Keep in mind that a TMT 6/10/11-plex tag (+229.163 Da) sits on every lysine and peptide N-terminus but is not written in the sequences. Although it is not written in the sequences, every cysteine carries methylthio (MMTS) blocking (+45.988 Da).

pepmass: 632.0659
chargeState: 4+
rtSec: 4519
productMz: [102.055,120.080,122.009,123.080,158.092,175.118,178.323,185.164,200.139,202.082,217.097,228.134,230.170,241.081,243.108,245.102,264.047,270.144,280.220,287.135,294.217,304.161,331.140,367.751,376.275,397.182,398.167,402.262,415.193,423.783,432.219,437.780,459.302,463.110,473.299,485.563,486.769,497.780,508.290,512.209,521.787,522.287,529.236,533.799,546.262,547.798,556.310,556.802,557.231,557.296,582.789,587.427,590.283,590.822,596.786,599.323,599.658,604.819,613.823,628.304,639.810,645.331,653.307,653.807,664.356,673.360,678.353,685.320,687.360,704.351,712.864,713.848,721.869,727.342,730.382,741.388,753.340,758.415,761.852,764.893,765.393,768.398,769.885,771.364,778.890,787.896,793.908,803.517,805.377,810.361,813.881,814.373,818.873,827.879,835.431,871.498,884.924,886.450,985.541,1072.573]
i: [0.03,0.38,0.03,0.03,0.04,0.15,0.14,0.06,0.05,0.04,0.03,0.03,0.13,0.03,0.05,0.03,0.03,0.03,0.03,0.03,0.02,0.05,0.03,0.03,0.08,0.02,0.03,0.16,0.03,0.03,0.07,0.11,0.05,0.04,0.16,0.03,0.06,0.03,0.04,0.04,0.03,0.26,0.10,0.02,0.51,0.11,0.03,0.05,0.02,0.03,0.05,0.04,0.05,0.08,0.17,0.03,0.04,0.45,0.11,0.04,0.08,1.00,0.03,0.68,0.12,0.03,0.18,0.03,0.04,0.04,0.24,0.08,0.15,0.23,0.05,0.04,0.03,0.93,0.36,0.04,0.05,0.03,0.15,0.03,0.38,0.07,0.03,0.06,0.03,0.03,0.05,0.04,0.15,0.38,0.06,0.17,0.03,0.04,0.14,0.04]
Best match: KFS(ph)AACNFSNILVNQER
Estimated confidence: 99%
Calculated monoisotopic mass: 2524.2373 Da; Explained intensity: 75%; Source protein: Endonuclease/exonuclease/phosphatase family domain-containing protein 1 (Eepd1, Q3TGW2); Protein's organism: Mus musculus; Measured neutral mass: 2524.234 Da; Stretches of unproven order: S3-A4
Matched peaks:
102.055: immonium E
120.080: immonium F
158.092: y1-NH3
175.118: y1
200.139: int. NI-CO
202.082: int. SN
228.134: int. NI
230.170: whole tag
243.108: int. NQ
264.047: int. CN
287.135: y2-NH3
294.217: b1++
304.161: y2
367.751: b2++
402.262: b3-H3PO4++
415.193: y3-NH3
432.219: y3
437.780: b4-H3PO4++
473.299: b5-H3PO4++
486.769: b4++
522.287: b5++
529.236: y4-NH3
546.262: y4
547.798: b6-H3PO4++
587.427: b1
596.786: b6++
604.819: b7-H3PO4++
628.304: y5-NH3
645.331: y5
653.807: b7++
678.353: b8-H3PO4++
721.869: b9-H3PO4++
727.342: b8++
741.388: y6-NH3
758.415: y6
761.852: b9-H2O++
778.890: b10-H3PO4++
803.517: b3-H3PO4
818.873: b10-H2O++
827.879: b10++
835.431: b11-H3PO4++
871.498: y7
985.541: y8
1072.573: y9

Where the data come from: The sample analysed here came from Mus musculus. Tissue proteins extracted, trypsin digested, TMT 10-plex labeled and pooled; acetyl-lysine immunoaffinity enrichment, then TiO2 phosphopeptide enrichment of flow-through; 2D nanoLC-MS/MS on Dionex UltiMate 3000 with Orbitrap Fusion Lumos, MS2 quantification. Experimental condition: strain: C57BL/6J; material: quadriceps muscle; extract: TiO2 phosphopeptide enrichment (acetyl-lysine flow-through); sex: female; mixed groups: young, aged, aged + Corylin, pooled reference. The peptides result from digestion with trypsin. Instrument: Orbitrap Fusion Lumos.